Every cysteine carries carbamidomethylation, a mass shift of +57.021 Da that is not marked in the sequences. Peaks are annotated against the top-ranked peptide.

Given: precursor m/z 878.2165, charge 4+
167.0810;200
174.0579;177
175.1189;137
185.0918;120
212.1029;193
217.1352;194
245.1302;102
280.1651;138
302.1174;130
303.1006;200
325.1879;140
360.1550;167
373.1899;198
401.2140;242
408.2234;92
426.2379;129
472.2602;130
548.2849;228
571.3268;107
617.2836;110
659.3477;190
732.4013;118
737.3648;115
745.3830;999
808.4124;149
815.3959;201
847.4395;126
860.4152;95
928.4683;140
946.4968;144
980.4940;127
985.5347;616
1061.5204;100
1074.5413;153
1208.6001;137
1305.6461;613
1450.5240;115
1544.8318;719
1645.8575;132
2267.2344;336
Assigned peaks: y_6 = 745.3830, y_7 +D = 860.4152, y_9 +TI = 1074.5413, y_13 = 1544.8318, y_14 +T = 1645.8575, y_17++ +PNL = 985.5347, y_20 +PSL = 2267.2344, y_26+++ = 980.4940, b_2 +MI = 245.1302, b_3 +Q = 373.1899, b_4 +V = 472.2602, b_5 +V = 571.3268, b_7 +DE = 815.3959, b_8 +I = 928.4683, y_11-NH3++ = 659.3477, a_2 = 217.1352, internal-PS-H2O = 167.0810, internal-PS = 185.0918, internal-PN = 212.1029, internal-LPN = 325.1879
Match: MIQVVDEIDSIPSLPNLTPLFITIDPERDTK
Confidence: probable
Mods: none | Formula: C157H257N37O51S | Mass error: -0.2 ppm | Matched intensity: 60% | Bond coverage: 13 of 30 | Measured neutral mass: 3508.837 Da | Residues whose order the peaks leave open: M1-I2, D6-E7, D9-I11, P12-L14, P15-L17, P19-I22, T23-I24, P26-K31

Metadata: The biological source of the sample is Cricetulus griseus. Peptides were produced with trypsin as the protease. Source instrument: Q Exactive HF. Fragment peaks have been charge-reduced to 1+ wherever their charge could be determined.